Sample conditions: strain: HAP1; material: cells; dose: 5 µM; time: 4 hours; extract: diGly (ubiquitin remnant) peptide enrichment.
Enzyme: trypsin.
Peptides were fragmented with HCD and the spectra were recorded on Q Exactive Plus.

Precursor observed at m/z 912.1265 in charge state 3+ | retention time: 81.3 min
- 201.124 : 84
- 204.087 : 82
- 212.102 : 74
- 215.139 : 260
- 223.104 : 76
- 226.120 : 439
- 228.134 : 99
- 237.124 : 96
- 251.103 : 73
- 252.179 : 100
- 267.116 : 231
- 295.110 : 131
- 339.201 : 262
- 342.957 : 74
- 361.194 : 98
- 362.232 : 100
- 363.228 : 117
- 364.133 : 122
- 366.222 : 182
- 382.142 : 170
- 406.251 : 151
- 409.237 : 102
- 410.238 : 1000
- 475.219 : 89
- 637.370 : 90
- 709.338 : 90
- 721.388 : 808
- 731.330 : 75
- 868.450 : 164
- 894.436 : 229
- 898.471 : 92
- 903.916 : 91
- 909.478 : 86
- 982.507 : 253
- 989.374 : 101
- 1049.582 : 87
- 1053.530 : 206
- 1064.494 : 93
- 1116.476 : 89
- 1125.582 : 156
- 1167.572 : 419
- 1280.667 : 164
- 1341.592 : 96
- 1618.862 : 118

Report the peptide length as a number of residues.
The peptide has 23 residues.

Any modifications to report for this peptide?
Yes, it is modified: a heavy SILAC label on R23.

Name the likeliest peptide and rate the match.
MYSYVTEELPQLINANFPVDPQR[Label:13C(6)15N(4)] (high)

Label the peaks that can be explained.
201.124 -> VT internal, 226.120 -> PQ internal, 228.134 -> IN internal, 251.103 -> YS internal, 267.116 -> a2, 295.110 -> b2, 339.201 -> LPQ internal, 361.194 -> y6²⁺, 364.133 -> b3-H2O, 382.142 -> b3, 410.238 -> y3, 721.388 -> y6, 868.450 -> y7, 982.507 -> y8, 1053.530 -> y9, 1116.476 -> b9, 1167.572 -> y10, 1280.667 -> y11, 1341.592 -> b11, 1618.862 -> y14

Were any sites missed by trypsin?
None were missed.

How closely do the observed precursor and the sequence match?
Theoretical m/z = 912.1189, thus error = +8.4 ppm.